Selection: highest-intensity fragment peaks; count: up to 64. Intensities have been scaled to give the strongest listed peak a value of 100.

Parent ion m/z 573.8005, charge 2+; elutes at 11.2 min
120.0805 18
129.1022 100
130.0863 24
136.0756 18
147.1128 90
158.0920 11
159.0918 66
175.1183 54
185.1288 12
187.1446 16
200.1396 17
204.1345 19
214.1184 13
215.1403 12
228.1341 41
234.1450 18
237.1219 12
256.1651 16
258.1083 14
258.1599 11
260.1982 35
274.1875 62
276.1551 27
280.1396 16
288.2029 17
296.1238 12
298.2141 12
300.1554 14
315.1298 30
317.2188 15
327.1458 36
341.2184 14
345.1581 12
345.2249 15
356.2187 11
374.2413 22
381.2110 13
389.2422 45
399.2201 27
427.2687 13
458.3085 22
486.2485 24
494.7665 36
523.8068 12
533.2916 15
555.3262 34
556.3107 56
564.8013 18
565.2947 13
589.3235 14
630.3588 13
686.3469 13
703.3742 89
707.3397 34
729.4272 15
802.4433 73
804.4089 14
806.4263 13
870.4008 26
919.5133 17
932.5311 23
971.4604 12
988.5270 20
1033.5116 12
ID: GTWVNAENKK, probability 99%
Modifications: none
Molecular formula: C50H79N15O16
Bond coverage: 5 of 9
Protein match: Lipoprotein (Celly_2254, F0RFU9)
Protein positions: 129-138
Peak assignments: 129.1022 = y1-18, 147.1128 = y1, 703.3742 = y6, 802.4433 = y7, 159.0918 = Imm-W, 327.1458 = b3-18, 494.7665 = y8^2, 315.1298 = internal NAE, 486.2485 = y8-17^2, 130.0863 = y1-17, 988.5270 = y8, 564.8013 = precursor-18^2, 589.3235 = y5, 565.2947 = precursor-17^2, 686.3469 = y6-17, 345.1581 = b3

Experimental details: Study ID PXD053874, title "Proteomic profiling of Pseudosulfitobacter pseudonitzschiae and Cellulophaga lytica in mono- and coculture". Species listed for the study: Cellulophaga lytica and Pseudosulfitobacter pseudonitzschiae. Sample conditions: material: cells from agar colonies; medium: RMAR agar (1.2% agar). Digestion was done with trypsin. MS instrument: Orbitrap Exploris 480 | fragmentation: HCD.